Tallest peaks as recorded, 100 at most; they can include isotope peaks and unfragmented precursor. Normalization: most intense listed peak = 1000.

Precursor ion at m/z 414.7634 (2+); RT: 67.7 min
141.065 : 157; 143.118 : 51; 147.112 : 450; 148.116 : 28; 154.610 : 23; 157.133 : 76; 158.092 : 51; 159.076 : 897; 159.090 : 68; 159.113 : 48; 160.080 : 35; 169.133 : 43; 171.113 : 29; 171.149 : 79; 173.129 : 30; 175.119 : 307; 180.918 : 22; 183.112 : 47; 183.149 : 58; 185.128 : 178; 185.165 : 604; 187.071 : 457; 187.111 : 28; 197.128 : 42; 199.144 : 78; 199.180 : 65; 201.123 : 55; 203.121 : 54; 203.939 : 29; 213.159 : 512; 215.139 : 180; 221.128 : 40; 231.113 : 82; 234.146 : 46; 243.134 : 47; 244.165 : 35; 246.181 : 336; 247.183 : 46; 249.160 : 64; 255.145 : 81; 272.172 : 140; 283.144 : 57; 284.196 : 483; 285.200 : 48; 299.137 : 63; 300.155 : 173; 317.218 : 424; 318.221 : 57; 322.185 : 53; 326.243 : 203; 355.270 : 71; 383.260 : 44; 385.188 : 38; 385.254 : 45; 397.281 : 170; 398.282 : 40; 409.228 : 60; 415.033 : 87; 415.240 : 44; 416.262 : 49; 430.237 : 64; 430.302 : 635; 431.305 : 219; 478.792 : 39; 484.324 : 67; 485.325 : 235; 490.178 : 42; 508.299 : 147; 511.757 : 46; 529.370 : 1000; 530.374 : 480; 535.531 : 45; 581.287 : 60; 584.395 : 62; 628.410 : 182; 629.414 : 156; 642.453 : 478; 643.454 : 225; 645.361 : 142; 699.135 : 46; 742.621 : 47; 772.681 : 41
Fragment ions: 147.112 (y1 +K); 246.181 (y2 +V); 317.218 (y3 +A); 430.302 (y4 +L); 529.370 (y5 +V); 642.453 (y6 +I); 187.071 (b2 +DA); 300.155 (b3 +I); 159.076 (a2); 143.118 (internal AV-CO); 157.133 (internal AI-CO); 171.113 (internal AV); 185.128 (internal AI); 185.165 (internal IV-CO); 213.159 (internal IV); 284.196 (internal AIV); 326.243 (internal IVL); 397.281 (internal AIVL); 148.116 (y1 iso1); 160.080 (a2 iso1); 247.183 (y2 iso1); 285.200 (internal AIV iso1); 318.221 (y3 iso1); 398.282 (internal AIVL iso1); 431.305 (y4 iso1); 530.374 (y5 iso1); 643.454 (y6 iso1)
Top hit: DAIVLAVK
Confidence: firm
Close rivals: none close
Modified residues: none; Chemical formula: C38H69N9O11; Matched intensity: 67%; Cleavages seen: 6 of 7; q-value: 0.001; Protein match: von Willebrand factor A domain containing 5B2 (Vwa5b2, D4A7U5); Stretches of unproven order: D1-A2

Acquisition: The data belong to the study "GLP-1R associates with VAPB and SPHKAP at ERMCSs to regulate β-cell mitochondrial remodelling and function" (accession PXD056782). Organism(s): Rattus norvegicus. The study asks how the activated GLP-1 receptor in pancreatic beta cells links to mitochondrial remodelling. Anti-FLAG co-immunoprecipitates from rat INS-1 832/3 cells stably expressing SNAP/FLAG-tagged human GLP-1R were analysed by label-free LC-MS/MS to define receptor interactors under vehicle versus brief agonist stimulation. Conditions of this sample: material: beta cell line (insulinoma cells); extract: anti-FLAG co-immunoprecipitate, on-bead tryptic digest. Protease: trypsin. Setup: Q Exactive, HCD.